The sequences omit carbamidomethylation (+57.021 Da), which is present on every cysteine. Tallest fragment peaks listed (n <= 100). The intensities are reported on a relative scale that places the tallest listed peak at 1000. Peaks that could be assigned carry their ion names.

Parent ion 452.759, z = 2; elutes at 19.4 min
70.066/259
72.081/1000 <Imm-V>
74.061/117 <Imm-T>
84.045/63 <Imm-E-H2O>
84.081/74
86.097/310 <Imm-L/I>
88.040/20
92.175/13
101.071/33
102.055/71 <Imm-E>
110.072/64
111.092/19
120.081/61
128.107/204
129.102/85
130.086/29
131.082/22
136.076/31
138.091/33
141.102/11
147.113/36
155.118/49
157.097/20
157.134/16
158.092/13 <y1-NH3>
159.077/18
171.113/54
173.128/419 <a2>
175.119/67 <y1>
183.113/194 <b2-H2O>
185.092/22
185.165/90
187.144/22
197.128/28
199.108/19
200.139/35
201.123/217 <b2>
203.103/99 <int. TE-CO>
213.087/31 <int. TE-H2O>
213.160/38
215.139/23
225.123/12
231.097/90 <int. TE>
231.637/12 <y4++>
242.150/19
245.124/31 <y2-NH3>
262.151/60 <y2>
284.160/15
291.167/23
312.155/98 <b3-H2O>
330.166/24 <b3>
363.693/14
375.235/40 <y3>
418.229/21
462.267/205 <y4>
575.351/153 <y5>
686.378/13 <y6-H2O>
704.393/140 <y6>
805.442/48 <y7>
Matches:
1) VTELSLSR (0.99)
Mods: none
Molecular formula: C38H69N11O14
Calculated monoisotopic mass: 903.5025 Da
Bonds covered: 7 of 7
Source protein: Ribose-phosphate pyrophosphokinase (prs, B6EHH1)
Neutral mass: 903.503 Da

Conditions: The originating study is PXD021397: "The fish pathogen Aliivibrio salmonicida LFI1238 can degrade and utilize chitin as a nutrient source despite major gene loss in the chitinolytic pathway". This one is from Aliivibrio salmonicida LFI1238. The sample: strain: LFI1238; medium: minimal medium with 1% beta-chitin as sole carbon source; time: mid-exponential phase. Peptides were generated by digestion with trypsin. Fragment spectra were generated by HCD and measured on Q Exactive.